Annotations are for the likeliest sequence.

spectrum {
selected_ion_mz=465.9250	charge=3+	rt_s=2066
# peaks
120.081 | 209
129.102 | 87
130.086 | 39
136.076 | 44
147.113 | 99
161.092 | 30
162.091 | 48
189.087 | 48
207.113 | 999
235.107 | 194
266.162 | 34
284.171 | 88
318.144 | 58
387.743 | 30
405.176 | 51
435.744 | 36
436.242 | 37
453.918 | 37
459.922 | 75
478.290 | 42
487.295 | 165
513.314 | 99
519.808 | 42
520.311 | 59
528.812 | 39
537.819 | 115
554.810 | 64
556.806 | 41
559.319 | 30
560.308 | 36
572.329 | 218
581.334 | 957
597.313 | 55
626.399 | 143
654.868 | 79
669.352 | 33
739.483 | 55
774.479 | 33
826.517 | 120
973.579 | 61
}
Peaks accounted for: y1 +K = 147.113, y2 +H = 284.171, y4 +TK = 513.314, y5 +L = 626.399, y6 +I = 739.483, y7 +S = 826.517, y8 +F = 973.579, y8²⁺ = 487.295, y9²⁺ +T = 537.819, y10²⁺ +S = 581.334, y11²⁺ +F = 654.868, b2 +SF = 235.107, b10²⁺ = 556.806, y1-H2O = 129.102, y1-NH3 = 130.086, y2-H2O = 266.162, y8-H2O²⁺ = 478.290, y9-H2O²⁺ = 528.812, y10-H2O²⁺ = 572.329, b4-H2O = 405.176, a2 = 207.113, prec-H2O³⁺ = 459.922, internal-ST-CO = 161.092, internal-ST = 189.087, imm(F) = 120.081
Suggested sequence: SFSTFSILTKHK, 0.99
PTMs: none | Elemental formula: C65H102N16O18 | Precursor error: -1.9 ppm | Share of listed intensity explained: 86% | Stretches of unproven order: T9-K10

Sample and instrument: The peptide ions were fragmented by HCD. Origin: chemical peptide synthesis.